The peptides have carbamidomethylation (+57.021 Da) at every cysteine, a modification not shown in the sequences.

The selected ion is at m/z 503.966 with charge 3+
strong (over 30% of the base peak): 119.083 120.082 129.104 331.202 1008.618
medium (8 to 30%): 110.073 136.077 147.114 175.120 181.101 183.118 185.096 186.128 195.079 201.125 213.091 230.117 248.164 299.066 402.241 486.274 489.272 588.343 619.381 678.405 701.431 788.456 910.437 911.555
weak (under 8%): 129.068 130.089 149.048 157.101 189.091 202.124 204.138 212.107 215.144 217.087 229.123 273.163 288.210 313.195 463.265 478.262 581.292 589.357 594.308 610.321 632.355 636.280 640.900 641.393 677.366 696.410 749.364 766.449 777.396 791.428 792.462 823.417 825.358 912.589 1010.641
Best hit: TQSGKPPLLVSAPSK [0.99]
Molecular formula: C67H116N18O21 | Monoisotopic mass: 1508.8562 Da | Intensity explained: 44% | Backbone bonds with an ion: 9 of 14 | Source protein: ATP-dependent RNA helicase DDX24 (DDX24, Q9GZR7) | Termini: one end was not made by the enzyme
What each peak is:
129.104	y1-H2O
130.089	y1-NH3
147.114	y1
157.101	y3-H2O²⁺
202.124	a2
212.107	b2-H2O
213.091	b2-NH3
230.117	b2
313.195	y3-H2O
331.202	y3
402.241	y4
489.272	y5
588.343	y6
640.900	y13²⁺
696.410	y14-NH3²⁺
701.431	y7
911.555	y9
1008.618	y10

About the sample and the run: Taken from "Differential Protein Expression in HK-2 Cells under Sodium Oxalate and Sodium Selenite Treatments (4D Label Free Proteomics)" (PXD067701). Source species: Homo sapiens. Conditions of this sample: strain: HK-2; material: cells. Peptides were produced with trypsin as the protease. Precursors were fragmented using HCD; instrument: Q Exactive.